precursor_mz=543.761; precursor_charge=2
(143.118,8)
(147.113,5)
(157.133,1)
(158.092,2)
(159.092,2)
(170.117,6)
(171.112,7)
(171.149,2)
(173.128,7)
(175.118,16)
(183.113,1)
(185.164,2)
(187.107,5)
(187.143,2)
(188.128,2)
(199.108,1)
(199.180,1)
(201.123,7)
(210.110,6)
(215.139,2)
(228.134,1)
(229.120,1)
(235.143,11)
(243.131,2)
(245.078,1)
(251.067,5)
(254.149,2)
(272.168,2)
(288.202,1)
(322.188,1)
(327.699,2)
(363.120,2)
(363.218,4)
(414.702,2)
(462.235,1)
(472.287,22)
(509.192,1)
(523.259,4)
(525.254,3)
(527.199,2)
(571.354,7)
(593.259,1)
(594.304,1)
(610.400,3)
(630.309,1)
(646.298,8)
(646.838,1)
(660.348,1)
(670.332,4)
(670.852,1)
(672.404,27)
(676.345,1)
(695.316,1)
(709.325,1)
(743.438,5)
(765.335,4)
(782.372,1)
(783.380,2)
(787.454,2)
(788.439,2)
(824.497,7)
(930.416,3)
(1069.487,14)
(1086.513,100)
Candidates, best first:
1. RMESGFGFR 0.90
Mods: none; Theoretical neutral mass: 1085.5076 Da; Matched intensity: 37%; Backbone bonds with an ion: 4 of 8; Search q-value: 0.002; Protein's organism: Homo sapiens; Precursor neutral mass: 1085.507 Da; Residues whose order the peaks leave open: M2-E3, S4-G7
Peak identities: 175.12 = y1+, 322.19 = y2+, 670.33 = y6+, 930.42 = y8+, 765.34 = b7+, 158.09 = y1-NH3+, 1086.51 = parent+

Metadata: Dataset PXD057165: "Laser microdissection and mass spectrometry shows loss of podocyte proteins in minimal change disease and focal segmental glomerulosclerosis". The sample material stems from Homo sapiens. Sample details: material: kidney glomeruli (laser-microdissected, FFPE biopsy); clinical group: membranous nephropathy. The digest was prepared with trypsin. The instrument used was Q Exactive.